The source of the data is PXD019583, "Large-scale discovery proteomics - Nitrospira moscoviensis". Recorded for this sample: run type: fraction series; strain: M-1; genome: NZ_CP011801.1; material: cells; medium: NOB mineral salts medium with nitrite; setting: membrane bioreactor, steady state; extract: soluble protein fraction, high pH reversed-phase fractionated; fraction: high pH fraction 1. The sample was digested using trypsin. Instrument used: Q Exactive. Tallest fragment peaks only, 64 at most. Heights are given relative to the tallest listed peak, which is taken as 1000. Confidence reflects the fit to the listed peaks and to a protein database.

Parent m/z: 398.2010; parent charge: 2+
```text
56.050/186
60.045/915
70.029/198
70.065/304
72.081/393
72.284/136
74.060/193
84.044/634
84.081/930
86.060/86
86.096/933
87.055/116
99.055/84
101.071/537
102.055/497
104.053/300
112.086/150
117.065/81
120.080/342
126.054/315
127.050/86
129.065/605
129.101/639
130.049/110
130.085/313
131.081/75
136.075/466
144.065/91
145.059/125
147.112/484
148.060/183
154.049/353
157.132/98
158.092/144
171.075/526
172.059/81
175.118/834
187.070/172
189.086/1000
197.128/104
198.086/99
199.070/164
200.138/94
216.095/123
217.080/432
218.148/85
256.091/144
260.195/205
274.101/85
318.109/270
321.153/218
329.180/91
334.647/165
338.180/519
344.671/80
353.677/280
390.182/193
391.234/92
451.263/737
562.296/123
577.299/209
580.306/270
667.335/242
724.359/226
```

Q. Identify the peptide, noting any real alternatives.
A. AGSEIYR [0.99]

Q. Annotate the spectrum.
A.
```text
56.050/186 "?"
60.045/915 "S immonium"
70.029/198 "?"
70.065/304 "?"
72.081/393 "?"
72.284/136 "?"
74.060/193 "?"
84.044/634 "E-H2O immonium"
84.081/930 "?"
86.060/86 "?"
86.096/933 "L/I immonium"
87.055/116 "?"
99.055/84 "?"
101.071/537 "a2"
102.055/497 "E immonium"
104.053/300 "?"
112.086/150 "R-NH3 immonium"
117.065/81 "?"
120.080/342 "?"
126.054/315 "?"
127.050/86 "?"
129.065/605 "b2"
129.101/639 "?"
130.049/110 "?"
130.085/313 "?"
131.081/75 "?"
136.075/466 "Y immonium"
144.065/91 "?"
145.059/125 "?"
147.112/484 "?"
148.060/183 "?"
154.049/353 "?"
157.132/98 "?"
158.092/144 "y1-NH3"
171.075/526 "?"
172.059/81 "?"
175.118/834 "y1"
187.070/172 "?"
189.086/1000 "?"
197.128/104 "?"
198.086/99 "b3-H2O"
199.070/164 "?"
200.138/94 "?"
216.095/123 "b3"
217.080/432 "?"
218.148/85 "?"
256.091/144 "internal GSE-H2O"
260.195/205 "?"
274.101/85 "internal GSE"
318.109/270 "?"
321.153/218 "y2-NH3"
329.180/91 "?"
334.647/165 "?"
338.180/519 "y2"
344.671/80 "?"
353.677/280 "y6-H2O++"
390.182/193 "?"
391.234/92 "?"
451.263/737 "y3"
562.296/123 "y4-H2O"
577.299/209 "?"
580.306/270 "y4"
667.335/242 "y5"
724.359/226 "y6"
```

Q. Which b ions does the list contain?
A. b2 and b3.

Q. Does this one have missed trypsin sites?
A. It has none.

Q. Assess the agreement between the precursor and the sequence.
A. Taking 398.2034 as the calculated m/z, the error equals -6.1 ppm.

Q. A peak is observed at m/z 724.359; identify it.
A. For m/z 724.359, the assignment is y6: the last 6 residues (GSEIYR), charge 1+.